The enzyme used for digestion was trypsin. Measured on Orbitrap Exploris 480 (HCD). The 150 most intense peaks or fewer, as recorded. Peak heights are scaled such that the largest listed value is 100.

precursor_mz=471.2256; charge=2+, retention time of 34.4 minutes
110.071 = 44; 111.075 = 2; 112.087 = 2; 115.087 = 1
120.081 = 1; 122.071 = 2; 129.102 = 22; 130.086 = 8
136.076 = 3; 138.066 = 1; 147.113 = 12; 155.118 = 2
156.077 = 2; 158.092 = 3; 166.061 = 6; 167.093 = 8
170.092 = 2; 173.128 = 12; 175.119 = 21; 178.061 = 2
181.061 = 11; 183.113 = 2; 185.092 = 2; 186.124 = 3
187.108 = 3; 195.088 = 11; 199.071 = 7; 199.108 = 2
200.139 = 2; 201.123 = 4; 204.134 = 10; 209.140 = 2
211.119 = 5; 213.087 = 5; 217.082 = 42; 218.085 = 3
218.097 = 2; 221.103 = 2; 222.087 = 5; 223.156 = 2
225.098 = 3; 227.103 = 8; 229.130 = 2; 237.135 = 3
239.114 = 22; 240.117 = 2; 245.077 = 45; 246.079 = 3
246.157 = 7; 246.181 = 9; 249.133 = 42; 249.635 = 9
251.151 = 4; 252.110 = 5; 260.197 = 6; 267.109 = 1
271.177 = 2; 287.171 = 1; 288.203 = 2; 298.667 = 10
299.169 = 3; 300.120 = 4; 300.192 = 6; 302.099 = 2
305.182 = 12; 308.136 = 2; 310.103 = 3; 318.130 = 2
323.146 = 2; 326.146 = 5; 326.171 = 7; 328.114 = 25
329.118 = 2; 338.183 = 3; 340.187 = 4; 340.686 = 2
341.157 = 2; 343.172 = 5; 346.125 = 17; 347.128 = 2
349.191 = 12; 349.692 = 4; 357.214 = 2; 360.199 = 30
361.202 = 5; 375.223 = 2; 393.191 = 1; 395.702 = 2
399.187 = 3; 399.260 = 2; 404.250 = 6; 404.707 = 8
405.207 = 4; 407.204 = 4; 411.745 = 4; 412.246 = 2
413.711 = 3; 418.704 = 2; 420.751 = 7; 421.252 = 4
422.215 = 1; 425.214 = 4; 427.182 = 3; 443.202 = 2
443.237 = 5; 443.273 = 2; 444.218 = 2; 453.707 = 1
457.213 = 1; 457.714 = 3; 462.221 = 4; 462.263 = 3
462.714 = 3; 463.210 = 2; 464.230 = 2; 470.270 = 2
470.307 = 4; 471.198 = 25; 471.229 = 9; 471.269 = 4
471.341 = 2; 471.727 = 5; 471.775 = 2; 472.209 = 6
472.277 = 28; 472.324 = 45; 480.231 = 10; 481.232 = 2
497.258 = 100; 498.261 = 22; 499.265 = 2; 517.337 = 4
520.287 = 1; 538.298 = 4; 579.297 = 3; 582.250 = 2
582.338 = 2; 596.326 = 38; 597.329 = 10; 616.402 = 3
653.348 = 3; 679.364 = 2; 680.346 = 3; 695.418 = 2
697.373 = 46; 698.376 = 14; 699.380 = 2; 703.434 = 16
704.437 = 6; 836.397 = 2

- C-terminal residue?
  Residue: arginine (R).

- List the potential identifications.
  DETVHNAR
Posterior probability: 99%
Alternative assignments: none

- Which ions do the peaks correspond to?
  [(497.258, "y4"), (697.373, "y6"), (245.077, "b2"), (110.071, "H immonium"), (217.082, "a2"), (249.133, "y4++"), (596.326, "y5"), (360.199, "y3"), (328.114, "b3-H2O"), (498.261, "y4 13C"), (175.119, "y1"), (346.125, "b3"), (698.376, "y6 13C"), (173.128, "internal-TV-CO"), (349.191, "y6++"), (597.329, "y5 13C"), (298.667, "y5++"), (480.231, "y4-NH3"), (471.229, "p++"), (249.635, "y4++ 13C"), (404.707, "y7-H2O++"), (246.157, "y2"), (471.727, "p++ 13C"), (343.172, "y3-NH3"), (361.202, "y3 13C"), (252.110, "internal-HN"), (349.692, "y6++ 13C"), (201.123, "internal-TV"), (462.221, "p-H2O++"), (340.187, "y6-H2O++"), (405.207, "y7-H2O++ 13C"), (680.346, "y6-NH3"), (158.092, "y1-NH3"), (462.714, "p-NH3++"), (237.135, "internal-VH"), (413.711, "y7++"), (299.169, "y5++ 13C"), (338.183, "internal-TVH"), (427.182, "b4-H2O"), (246.079, "b2 13C"), (579.297, "y5-NH3"), (218.085, "a2 13C"), (329.118, "b3-H2O 13C"), (481.232, "y4-NH3 13C"), (347.128, "b3 13C"), (499.265, "y4 13C2"), (112.087, "R-NH3 immonium"), (699.380, "y6 13C2"), (318.130, "a3"), (582.250, "b5"), (679.364, "y6-H2O"), (111.075, "H immonium 13C"), (209.140, "internal-VH-CO"), (340.686, "y6-H2O++ 13C"), (229.130, "y2-NH3"), (183.113, "internal-TV-H2O"), (323.146, "internal-HNA"), (422.215, "internal-VHNA")]